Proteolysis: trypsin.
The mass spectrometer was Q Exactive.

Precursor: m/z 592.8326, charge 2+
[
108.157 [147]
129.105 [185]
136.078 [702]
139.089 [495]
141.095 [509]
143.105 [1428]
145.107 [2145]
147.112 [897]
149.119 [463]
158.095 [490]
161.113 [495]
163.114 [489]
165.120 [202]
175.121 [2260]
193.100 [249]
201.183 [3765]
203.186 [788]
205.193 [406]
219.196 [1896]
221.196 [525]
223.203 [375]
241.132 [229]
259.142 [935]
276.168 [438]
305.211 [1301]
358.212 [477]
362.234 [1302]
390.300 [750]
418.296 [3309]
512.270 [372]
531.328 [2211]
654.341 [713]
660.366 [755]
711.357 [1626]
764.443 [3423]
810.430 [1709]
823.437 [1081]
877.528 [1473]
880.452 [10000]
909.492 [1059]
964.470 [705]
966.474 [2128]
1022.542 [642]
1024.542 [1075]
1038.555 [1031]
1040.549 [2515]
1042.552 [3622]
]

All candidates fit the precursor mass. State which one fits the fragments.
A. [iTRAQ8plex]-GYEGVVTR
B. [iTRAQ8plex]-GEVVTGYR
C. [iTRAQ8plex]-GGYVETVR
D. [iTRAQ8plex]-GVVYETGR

Answer: A

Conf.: 0.99
Assigned peaks: imm. Y (136.078) | y1-NH3 (158.095) | y1 (175.121) | y2-NH3 (259.142) | y2 (276.168) | intact tag (305.211) | y3-NH3 (358.212) | b1 (362.234) | y5 (531.328) | b3 (654.341) | y6 (660.366) | b4 (711.357) | b5 (810.430) | y7 (823.437) | b6 (909.492)